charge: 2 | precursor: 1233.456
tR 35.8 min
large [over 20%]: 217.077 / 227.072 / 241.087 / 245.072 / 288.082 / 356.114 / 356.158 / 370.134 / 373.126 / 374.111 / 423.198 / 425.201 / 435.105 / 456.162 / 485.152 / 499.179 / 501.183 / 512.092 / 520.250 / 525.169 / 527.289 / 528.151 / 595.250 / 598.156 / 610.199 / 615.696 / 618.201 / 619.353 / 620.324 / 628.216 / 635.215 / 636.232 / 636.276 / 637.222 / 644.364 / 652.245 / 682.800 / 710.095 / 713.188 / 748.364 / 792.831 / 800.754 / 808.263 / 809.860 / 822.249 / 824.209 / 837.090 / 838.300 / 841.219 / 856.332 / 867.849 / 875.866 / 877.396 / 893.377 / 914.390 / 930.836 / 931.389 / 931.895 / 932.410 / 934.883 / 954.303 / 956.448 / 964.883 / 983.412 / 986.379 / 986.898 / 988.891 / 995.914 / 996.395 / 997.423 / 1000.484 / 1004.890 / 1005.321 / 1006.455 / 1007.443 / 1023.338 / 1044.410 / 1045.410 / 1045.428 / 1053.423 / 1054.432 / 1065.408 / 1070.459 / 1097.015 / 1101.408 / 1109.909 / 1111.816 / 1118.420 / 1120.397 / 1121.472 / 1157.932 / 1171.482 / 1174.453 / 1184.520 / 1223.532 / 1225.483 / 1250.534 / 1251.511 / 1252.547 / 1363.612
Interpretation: DLGHPVEEEDELES(+79.97)GDQEDED
Probability correct: 99%
Mods: phosphorylation on S14
Elemental formula: C95H141N24O51P
Monoisotopic mass: 2464.8915 Da
Matched intensity: 28%
Bond coverage: 9 of 20
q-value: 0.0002
Source protein: General vesicular transport factor p115 (USO1, O60763)
Position in protein: 929-949
Organism: Homo sapiens
Specificity: one end was not made by the enzyme
Order taken from the database: D1-H4, V6-E7, E13-D16, Q17-D21
Identified fragments: 635.215 = y5 | 423.198 = b4 | 520.250 = b5 | 748.364 = b7 | 877.396 = b8 | 1006.455 = b9 | 1121.472 = b10 | 1250.534 = b11 | 1363.612 = b12 | 245.072 = y2-H2O | 618.201 = y5-NH3 | 1005.321 = y9-H3PO4 | 1118.420 = y10-H3PO4 | 809.860 = b15-H3PO4²⁺ | 931.389 = b17-H3PO4²⁺ | 995.914 = b18-H3PO4²⁺ | 1053.423 = b19-H3PO4²⁺ | 1157.932 = b20-H2O²⁺ | 931.895 = b17-H3PO4²⁺ iso1

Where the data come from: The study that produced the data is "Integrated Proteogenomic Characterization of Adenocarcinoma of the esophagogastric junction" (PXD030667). The sample derives from Homo sapiens. Proteins were proteolysed with trypsin. Data acquired on autoflex.